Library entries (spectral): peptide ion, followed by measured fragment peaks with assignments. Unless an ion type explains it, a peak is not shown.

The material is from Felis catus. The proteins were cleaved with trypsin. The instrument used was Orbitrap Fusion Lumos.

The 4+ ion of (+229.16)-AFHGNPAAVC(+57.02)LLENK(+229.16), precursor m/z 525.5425
BEGIN PEAKS
102.054		17 <imm(E)>
110.071		29 <imm(H)>
120.080		17 <imm(F)>
133.042		134 <imm(C(cam))>
169.096		21 <PA internal>
215.137		22 <LE-28 internal>
230.169		146 <tag ion>
240.133		31 <PAA internal>
243.133		16 <LE internal>
376.274		190 <y_1>
378.702		287 <b_5^2>
427.227		141 <b_6^2>
448.274		16 <b_2>
454.234		39 <b_7-17^2>
462.746		510 <b_7^2>
473.290		45 <y_2-17>
489.751		30 <b_8-17^2>
490.317		340 <y_2>
498.265		999 <b_8^2>
547.799		432 <b_9^2>
585.333		20 <b_3>
601.348		85 <y_3-18>
602.334		43 <y_3-17>
619.359		445 <y_3>
627.813		153 <b_10^2>
642.356		17 <b_4>
732.442		141 <y_4>
756.395		162 <b_5>
845.526		23 <y_5>
924.483		16 <b_7>
995.517		33 <b_8>
1094.588		42 <b_9>
END PEAKS
Posterior probability: 99%

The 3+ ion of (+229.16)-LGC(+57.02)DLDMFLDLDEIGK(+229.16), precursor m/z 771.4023
BEGIN PEAKS
104.052		186 <imm(M)>
120.080		752 <imm(F)>
230.170		572 <tag ion>
343.254		140 <b_1>
376.275		605 <y_1>
433.296		846 <y_2>
546.380		278 <y_3>
675.328		175 <b_4>
675.420		189 <y_4>
790.444		203 <y_5>
903.441		999 <b_6>
1034.482		772 <b_7>
1181.551		188 <b_8>
1409.664		179 <b_10>
END PEAKS
Posterior probability: 99%

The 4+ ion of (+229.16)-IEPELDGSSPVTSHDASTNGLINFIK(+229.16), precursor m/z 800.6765
BEGIN PEAKS
110.071		71 <imm(H)>
120.080		135 <imm(F)>
228.134		78 <IN internal>
230.169		420 <tag ion>
234.123		141 <NF-28 internal>
262.118		89 <NF internal>
315.258		176 <a_1>
343.253		409 <b_1>
376.275		981 <y_1>
472.295		404 <b_2>
489.358		961 <y_2>
636.427		462 <y_3>
698.390		378 <b_4>
733.443		135 <y_4-17>
750.469		912 <y_4>
811.475		169 <b_5>
839.921		57 <b_14^2>
846.527		64 <y_5-17>
863.552		231 <y_5>
897.438		372 <b_15^2>
926.500		319 <b_6>
932.956		194 <b_16^2>
967.465		94 <b_17-18^2>
976.475		137 <b_17^2>
983.518		81 <b_7>
1017.991		94 <b_18-18^2>
1052.537		86 <b_8-18>
1070.553		163 <b_8>
1084.016		157 <b_19^2>
1103.522		181 <b_20-18^2>
1112.529		999 <b_20^2>
1139.575		112 <b_9-18>
1157.594		262 <b_9>
1169.069		321 <b_21^2>
1225.614		72 <b_22^2>
1353.700		92 <b_11>
1454.752		74 <b_12>
END PEAKS
Posterior probability: 99%